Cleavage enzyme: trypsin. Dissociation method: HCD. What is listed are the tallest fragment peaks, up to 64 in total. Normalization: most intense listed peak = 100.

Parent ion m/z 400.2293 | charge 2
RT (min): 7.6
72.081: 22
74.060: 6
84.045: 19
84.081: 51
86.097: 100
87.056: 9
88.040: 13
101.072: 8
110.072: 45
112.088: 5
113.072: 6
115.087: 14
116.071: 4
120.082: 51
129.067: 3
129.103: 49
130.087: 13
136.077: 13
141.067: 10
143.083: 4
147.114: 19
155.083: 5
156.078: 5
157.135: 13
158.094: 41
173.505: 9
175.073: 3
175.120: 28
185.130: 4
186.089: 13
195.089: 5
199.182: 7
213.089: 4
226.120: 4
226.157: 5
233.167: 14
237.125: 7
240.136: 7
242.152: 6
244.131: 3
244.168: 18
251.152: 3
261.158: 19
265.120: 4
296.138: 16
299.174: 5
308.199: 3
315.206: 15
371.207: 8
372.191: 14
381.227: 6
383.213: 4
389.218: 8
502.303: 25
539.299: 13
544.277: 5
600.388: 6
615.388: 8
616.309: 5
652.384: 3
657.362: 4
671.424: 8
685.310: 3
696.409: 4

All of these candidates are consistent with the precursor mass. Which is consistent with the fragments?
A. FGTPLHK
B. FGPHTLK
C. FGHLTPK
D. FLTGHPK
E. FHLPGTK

The answer is D, FLTGHPK. Matched b and y ions per candidate: 2 for A, 2 for B, 3 for C, 5 for D and 2 for E.

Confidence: 0.99
Peak identities: 86.097 [imm L/I]; 120.082 [imm F]; 84.081 [imm K-NH3]; 129.103 [y1-H2O]; 110.072 [imm H]; 147.114 [y1]; 244.168 [y2]; 296.138 [int. TGH]; 233.167 [a2]; 539.299 [y5]; 130.087 [y1-NH3]; 74.060 [imm T]; 381.227 [y3]; 226.157 [y2-H2O]; 652.384 [y6]